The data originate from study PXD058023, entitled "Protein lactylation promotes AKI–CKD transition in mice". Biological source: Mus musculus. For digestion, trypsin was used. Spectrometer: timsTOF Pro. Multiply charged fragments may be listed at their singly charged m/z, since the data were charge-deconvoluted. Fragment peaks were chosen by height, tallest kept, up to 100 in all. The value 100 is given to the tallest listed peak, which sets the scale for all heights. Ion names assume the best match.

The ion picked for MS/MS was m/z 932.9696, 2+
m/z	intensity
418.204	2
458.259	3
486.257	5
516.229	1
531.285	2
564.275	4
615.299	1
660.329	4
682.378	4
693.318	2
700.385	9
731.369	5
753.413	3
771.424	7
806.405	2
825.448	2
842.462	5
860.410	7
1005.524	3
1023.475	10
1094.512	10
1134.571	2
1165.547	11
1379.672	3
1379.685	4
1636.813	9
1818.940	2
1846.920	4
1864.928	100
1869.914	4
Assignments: 418.204 y4 | 531.285 y5 | 660.329 y6 | 731.369 y7 | 860.410 y8 | 1023.475 y9 | 1094.512 y10 | 1165.547 y11 | 1379.685 y12 | 1636.813 y15 | 486.257 b5 | 700.385 b6 | 771.424 b7 | 842.462 b8 | 1005.524 b9 | 1134.571 b10 | 682.378 b6-H2O | 753.413 b7-H2O | 458.259 a5 | 1864.928 parent
Leading candidate: EVSGIK[hydroxyisobutyryl]AAYEAELGDAR
P(correct): 90%
Mods: hydroxyisobutyrylation on K6 | Calculated monoisotopic mass: 1863.9214 Da | Intensity explained: 89% | Backbone bonds with an ion: 10 of 16 | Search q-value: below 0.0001 | Protein's organism: Mus musculus | Order not fixed by the main ion series: E1-V2, S3-I5, G14-R17